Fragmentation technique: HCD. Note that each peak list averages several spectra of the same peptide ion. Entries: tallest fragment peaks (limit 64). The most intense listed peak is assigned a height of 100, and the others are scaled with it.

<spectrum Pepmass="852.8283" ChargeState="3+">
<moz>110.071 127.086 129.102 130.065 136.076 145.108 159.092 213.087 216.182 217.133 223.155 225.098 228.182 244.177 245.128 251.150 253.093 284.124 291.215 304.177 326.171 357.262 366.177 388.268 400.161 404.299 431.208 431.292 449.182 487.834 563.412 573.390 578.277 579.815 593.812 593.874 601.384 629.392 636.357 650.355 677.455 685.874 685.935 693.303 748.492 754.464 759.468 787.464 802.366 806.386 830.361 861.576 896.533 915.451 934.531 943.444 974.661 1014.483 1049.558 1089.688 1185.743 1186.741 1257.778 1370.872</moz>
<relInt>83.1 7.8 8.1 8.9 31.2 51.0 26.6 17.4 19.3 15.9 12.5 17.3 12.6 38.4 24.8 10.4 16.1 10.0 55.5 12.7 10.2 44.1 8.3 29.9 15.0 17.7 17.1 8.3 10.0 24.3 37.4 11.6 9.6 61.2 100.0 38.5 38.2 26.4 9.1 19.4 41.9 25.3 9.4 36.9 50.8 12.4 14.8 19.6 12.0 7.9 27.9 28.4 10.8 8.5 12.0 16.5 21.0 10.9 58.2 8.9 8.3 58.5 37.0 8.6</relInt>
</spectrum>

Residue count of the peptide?
18 residues in total.

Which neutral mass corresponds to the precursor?
From (m/z − 1.00728) × 3 we get 2555.463 Da.

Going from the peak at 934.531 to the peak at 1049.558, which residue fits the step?
The two peaks differ by 115.027; this matches aspartate (D), residue mass 115.027.

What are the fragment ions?
- immonium H, 110.071
- intact tag, 145.108
- immonium W, 159.092
- int(PD), 213.087
- a1, 216.182
- int(PF-CO), 217.133
- int(HI-CO), 223.155
- int(DH-CO), 225.098
- b1, 244.177
- int(PF), 245.128
- int(HI), 251.150
- int(DH), 253.093
- int(APD), 284.124
- y1, 291.215
- int(PDI), 326.171
- b2, 357.262
- int(DHI), 366.177
- int(FDH), 400.161
- int(PFW), 431.208
- y5++, 431.292
- int(WFD), 449.182
- y6++, 487.834
- y2, 563.412
- a4, 573.390
- int(PFWF), 578.277
- b8++, 593.812
- y8++, 593.874
- b4, 601.384
- y9++, 629.392
- b9++, 650.355
- y3, 677.455
- b10++, 685.874
- y10++, 685.935
- int(PFWFD), 693.303
- y4, 748.492
- y11++, 754.464
- a5, 759.468
- b5, 787.464
- int(PFWFDH), 830.361
- y5, 861.576
- b6, 934.531
- y6, 974.661
- b7, 1049.558
- y7, 1089.688
- y8, 1186.741
- y9, 1257.778
- y10, 1370.872

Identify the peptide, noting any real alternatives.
{"(itraq4)-VLPFWFDHIAPDILANK(itraq4)K(itraq4)": 0.99}

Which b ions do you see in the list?
b1, b2, b4, b5, b6, b7, b8, b9 and b10.

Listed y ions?
y1, y2, y3, y4, y5, y6, y7, y8, y9, y10 and y11.